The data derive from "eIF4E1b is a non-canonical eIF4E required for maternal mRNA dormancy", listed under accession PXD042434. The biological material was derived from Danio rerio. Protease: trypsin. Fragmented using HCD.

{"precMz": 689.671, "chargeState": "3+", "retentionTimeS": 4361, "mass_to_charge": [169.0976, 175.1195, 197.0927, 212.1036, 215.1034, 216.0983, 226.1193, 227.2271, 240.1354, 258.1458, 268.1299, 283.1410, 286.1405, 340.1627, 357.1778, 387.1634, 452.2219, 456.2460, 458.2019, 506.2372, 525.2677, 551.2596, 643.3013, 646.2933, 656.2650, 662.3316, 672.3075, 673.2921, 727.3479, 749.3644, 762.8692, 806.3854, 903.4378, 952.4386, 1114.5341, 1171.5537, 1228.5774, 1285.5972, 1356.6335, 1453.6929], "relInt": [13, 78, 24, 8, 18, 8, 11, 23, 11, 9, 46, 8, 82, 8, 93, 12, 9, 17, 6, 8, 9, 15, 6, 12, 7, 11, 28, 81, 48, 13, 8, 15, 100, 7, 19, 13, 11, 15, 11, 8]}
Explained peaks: 169.0976 int. AP, 175.1195 y_1, 197.0927 b_2-H2O, 212.1036 int. PN, 215.1034 b_2, 216.0983 int. SGA, 226.1193 int. PAG, 240.1354 int. APA, 258.1458 a_3, 268.1299 b_3-H2O, 283.1410 int. PAGG, 286.1405 b_3, 340.1627 int. PAGGG, 357.1778 b_4, 452.2219 y_9 2+, 456.2460 b_5, 525.2677 b_6-H2O, 643.3013 y_14 2+, 662.3316 y_6, 727.3479 y_16 2+, 749.3644 y_7, 762.8692 y_17 2+, 806.3854 y_8, 903.4378 y_9, 1114.5341 y_11, 1171.5537 y_12, 1228.5774 y_13, 1285.5972 y_14, 1356.6335 y_15, 1453.6929 y_16
Peptide: [Acetyl]-ATAAVSAPAGGGPNPGSGAEMVR, very high
Modified residues: acetylation on the N-terminus | Formula: C85H139N27O31S | Calculated mass: 2065.9851 Da | Cleavages seen: 16 of 22 | Protein: Mitogen-activated protein kinase (mapk1, Q7ZW72) | Position in protein: 2-24 | Measured neutral mass: 2065.991 Da